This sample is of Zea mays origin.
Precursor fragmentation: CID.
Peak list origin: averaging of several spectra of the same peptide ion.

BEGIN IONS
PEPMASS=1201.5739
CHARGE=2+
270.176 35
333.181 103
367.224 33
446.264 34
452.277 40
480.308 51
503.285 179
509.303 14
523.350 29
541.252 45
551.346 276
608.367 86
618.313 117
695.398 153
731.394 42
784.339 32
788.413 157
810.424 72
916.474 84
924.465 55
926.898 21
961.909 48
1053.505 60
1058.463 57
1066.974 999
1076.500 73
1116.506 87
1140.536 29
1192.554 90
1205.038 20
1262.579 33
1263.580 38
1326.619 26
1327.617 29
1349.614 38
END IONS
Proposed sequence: GLVPLAGSN(deam)NESWC(cam)QGLDGLASR (70%); alternatively GLVPLAGSNN(deam)ESWC(cam)QGLDGLASR (30%)
Localization is not certain.
Fragment matches for the leading candidate:
* 333.181 = y3
* 446.264 = y4
* 503.285 = y5
* 618.313 = y6
* 731.394 = y7
* 788.413 = y8
* 916.474 = y9
* 1076.500 = y10
* 1262.579 = y11
* 1349.614 = y12
* 961.909 = y18++
* 1066.974 = y20++
* 1116.506 = y21++
* 270.176 = b3
* 367.224 = b4
* 480.308 = b5
* 551.346 = b6
* 608.367 = b7
* 695.398 = b8
* 810.424 = b9
* 924.465 = b10
* 1053.505 = b11
* 1140.536 = b12
* 1326.619 = b13
* 523.350 = a6
* 1192.554 = parent-H2O++
* 541.252 = int(PLAGSN(deam))
* 1263.580 = y11 isotope
* 1327.617 = b13 isotope